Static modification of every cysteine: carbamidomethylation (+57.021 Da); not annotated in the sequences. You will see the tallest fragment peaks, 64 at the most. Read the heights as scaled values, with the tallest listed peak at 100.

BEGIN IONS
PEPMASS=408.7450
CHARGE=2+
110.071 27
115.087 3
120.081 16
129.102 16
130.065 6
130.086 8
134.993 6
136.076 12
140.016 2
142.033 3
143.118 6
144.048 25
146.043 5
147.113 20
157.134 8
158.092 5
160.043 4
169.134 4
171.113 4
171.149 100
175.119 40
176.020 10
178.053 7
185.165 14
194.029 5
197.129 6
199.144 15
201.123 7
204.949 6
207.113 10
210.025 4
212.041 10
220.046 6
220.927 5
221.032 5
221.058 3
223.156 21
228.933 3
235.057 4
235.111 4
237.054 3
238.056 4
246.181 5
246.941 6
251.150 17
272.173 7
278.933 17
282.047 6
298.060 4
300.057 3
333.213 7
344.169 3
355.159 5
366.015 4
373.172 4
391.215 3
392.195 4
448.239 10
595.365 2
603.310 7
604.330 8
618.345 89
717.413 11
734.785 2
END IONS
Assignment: VVGIDSVK (prob. 99%)
PTMs: none
Formula: C36H65N9O12
Mass error: +0.2 ppm
Matched intensity: 41%
Bonds covered: 6 of 7
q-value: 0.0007
Neutral mass: 815.475 Da
Ions assigned: 129.102 y1-H2O; 130.086 y1-NH3; 147.113 y1; 171.149 a2; 199.144 b2; 246.181 y2; 333.213 y3; 373.172 int. GIDS; 448.239 y4; 618.345 y6; 717.413 y7

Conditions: The digestion used trypsin. The spectra were recorded on Orbitrap Fusion. These are deconvoluted peaks, so an ion of higher charge, the precursor included, can appear at its 1+ m/z.